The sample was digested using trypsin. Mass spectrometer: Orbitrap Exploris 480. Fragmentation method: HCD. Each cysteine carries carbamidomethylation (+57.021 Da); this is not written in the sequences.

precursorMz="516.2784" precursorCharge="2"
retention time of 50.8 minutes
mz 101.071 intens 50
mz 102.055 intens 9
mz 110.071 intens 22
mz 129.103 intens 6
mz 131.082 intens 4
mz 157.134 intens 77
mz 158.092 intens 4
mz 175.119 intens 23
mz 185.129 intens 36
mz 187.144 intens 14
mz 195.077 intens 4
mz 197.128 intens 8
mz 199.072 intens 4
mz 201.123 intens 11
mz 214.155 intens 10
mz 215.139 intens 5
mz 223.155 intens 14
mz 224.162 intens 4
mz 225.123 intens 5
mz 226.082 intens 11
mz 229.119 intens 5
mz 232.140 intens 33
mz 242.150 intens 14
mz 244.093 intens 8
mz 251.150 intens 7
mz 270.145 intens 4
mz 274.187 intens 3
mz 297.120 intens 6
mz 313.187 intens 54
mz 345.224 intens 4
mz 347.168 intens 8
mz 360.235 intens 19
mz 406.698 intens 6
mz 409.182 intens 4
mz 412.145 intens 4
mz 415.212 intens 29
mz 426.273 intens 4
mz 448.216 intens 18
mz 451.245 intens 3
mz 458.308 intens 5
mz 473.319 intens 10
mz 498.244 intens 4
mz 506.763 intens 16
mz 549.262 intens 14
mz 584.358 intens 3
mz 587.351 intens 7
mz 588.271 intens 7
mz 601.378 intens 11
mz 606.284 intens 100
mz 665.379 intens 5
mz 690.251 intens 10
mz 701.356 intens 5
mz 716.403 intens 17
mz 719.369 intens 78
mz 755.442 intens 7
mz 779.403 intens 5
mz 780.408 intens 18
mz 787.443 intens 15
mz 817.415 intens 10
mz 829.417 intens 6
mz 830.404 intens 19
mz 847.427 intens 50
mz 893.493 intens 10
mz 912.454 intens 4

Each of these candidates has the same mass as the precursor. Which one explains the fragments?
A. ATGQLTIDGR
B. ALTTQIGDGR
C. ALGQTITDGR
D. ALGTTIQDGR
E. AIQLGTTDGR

E.

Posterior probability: 99%
Ions assigned: 101.071 = immonium Q | 157.134 = a2 | 158.092 = y1-NH3 | 175.119 = y1 | 185.129 = b2 | 214.155 = int IQ-CO | 232.140 = y2 | 242.150 = int IQ | 313.187 = b3 | 347.168 = y3 | 415.212 = y8-H2O^2 | 426.273 = b4 | 448.216 = y4 | 549.262 = y5 | 588.271 = y6-H2O | 606.284 = y6 | 701.356 = y7-H2O | 719.369 = y7 | 829.417 = y8-H2O | 830.404 = y8-NH3 | 847.427 = y8